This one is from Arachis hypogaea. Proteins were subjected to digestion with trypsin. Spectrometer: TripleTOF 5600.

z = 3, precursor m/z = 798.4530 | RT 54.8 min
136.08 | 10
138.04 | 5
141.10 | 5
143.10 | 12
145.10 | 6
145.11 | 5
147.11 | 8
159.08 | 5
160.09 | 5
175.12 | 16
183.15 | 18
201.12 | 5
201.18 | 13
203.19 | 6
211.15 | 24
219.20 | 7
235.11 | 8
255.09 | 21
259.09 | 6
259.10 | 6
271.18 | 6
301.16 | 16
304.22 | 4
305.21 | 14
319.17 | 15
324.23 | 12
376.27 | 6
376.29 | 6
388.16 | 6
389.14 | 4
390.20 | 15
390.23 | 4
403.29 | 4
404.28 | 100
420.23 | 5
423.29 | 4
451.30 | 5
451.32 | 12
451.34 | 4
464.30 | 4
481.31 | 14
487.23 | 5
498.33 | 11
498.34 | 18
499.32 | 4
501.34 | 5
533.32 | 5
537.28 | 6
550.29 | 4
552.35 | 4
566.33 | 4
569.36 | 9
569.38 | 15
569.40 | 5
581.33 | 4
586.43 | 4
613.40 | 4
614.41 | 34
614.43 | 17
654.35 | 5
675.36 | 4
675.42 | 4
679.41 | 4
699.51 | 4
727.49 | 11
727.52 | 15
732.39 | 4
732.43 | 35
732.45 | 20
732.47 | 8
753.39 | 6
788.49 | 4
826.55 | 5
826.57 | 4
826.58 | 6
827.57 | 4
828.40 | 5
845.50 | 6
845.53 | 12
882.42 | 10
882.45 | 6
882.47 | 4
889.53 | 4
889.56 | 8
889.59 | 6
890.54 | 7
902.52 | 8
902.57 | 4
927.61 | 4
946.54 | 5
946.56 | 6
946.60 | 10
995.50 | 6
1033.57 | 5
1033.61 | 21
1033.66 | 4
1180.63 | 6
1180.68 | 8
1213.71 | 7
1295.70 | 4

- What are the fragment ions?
  b_1+ (404.28), b_3+ (614.41), y_9+ (1033.61), y_6+ (732.45), y_4+ (498.34), y_1+ (175.12), y_5+ (569.38), y_4-NH3+ (481.31), cleaved tag (305.21), y_7+ (845.53), int PII (324.23), Imm-Y (136.08), y_10+ (1180.68), b_9+ (1213.71), y_8+ (946.56), y_2-NH3+ (271.18), a_1+ (376.29), b_2+ (501.34), y_11+ (1295.70), y_5-NH3+ (552.35), b_5+ iso1 (827.57), b_6+ (927.61), b_5+ (826.57), a_3+ (586.43)

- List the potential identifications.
  [iTRAQ8plex]-VPIIVTGNDFSTLYAPLIR (99%)